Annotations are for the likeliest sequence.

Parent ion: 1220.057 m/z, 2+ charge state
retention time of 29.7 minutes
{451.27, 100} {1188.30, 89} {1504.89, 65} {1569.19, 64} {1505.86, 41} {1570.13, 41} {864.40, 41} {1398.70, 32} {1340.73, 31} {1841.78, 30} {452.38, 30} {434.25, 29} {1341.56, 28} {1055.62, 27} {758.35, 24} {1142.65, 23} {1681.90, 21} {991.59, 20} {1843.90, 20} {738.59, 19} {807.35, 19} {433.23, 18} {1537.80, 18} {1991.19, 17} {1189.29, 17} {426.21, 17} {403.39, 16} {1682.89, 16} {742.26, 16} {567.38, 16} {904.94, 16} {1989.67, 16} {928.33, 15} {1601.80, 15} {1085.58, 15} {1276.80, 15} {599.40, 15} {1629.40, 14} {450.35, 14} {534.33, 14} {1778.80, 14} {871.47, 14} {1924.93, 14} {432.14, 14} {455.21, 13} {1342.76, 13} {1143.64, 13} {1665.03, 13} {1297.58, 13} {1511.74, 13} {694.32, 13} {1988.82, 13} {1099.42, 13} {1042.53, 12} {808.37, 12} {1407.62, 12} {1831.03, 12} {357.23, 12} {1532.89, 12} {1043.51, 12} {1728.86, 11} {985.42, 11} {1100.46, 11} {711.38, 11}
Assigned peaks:
y1 +K[+304.2054]	451.27
y3 +IM[+15.9949]	711.38
y6 +SEQ	1055.62
y7 +S	1142.65
y9 +PT	1340.73
y12 +GGG	1511.74
y14 +LG	1681.90
b7	758.35
b8 +L	871.47
b9 +G	928.33
b10 +G	985.42
b11 +G	1042.53
b12 +G	1099.42
b14 +PT	1297.58
b18	1728.86
b19 +I	1841.78
b20 +M[+15.9949]	1988.82
y1-17	434.25
b4-17	432.14
y1 iso1	452.38
y7 iso1	1143.64
y9 iso1	1341.56
y14 iso1	1682.89
b20 iso1	1989.67
Matches: {"[+42.0106]-M[+15.9949]DGSGDHLGGGGPTSSEQIM[+15.9949]K[+304.2054]": 0.98}
PTMs: acetylation on the N-terminus, oxidation on M1, oxidation on M20 and an iTRAQ 8-plex tag on K21
Formula: C91[13C]7H159N28[15N]O39S2
Theoretical neutral mass: 2438.0997 Da
Share of listed intensity explained: 38%
Cleavages seen: 11 of 20
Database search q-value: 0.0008
Order taken from the database: M1-H7, P13-T14, S16-Q18

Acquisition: Sample source (organism): Rattus rattus. Recorded for this sample: material: INS-1E insulinoma cells; strain: INS-1E. Enzyme: trypsin. These are CID spectra acquired on LTQ Orbitrap Velos. MS2 resolution: low (0.5 m/z tolerance).